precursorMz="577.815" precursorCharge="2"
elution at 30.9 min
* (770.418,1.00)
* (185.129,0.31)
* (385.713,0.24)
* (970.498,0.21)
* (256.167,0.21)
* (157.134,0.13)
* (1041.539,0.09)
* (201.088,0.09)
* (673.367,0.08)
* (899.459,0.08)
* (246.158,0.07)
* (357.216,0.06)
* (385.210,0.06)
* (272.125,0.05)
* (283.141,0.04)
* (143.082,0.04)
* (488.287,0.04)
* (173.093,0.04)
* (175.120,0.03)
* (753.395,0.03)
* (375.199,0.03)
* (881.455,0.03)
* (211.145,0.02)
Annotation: 175.120: y1; 246.158: y2; 375.199: y3; 488.287: y4; 673.367: y6; 770.418: y7; 385.713: y7++; 899.459: y8; 970.498: y9; 1041.539: y10; 185.129: b2; 256.167: b3; 385.210: b4; 753.395: y7-NH3; 881.455: y8-H2O; 157.134: a2; 357.216: a4; 143.082: internal AA; 173.093: internal AE-CO; 201.088: internal AE; 272.125: internal AAE; 283.141: internal PGQ
Match: IAAEPGQIEAR 99%
Mods: none
Elemental formula: C49H83N15O17
Bonds covered: 9 of 10
Order taken from the database: G6-Q7

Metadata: The biological source of the sample is Homo sapiens. Note that fragmentation was by HCD.